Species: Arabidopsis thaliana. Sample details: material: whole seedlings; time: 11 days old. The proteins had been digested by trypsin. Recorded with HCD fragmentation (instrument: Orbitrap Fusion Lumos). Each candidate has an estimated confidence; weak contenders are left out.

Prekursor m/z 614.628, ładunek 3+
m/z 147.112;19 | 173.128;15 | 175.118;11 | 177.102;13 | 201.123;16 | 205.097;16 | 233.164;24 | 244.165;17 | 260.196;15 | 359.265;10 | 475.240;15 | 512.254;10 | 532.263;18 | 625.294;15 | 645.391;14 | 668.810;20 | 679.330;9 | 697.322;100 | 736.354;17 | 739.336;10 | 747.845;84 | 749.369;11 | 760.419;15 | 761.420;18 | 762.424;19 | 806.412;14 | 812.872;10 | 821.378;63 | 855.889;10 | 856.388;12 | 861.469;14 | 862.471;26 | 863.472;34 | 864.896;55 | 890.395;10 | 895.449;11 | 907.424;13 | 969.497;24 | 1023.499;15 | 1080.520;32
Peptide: no peptide assigned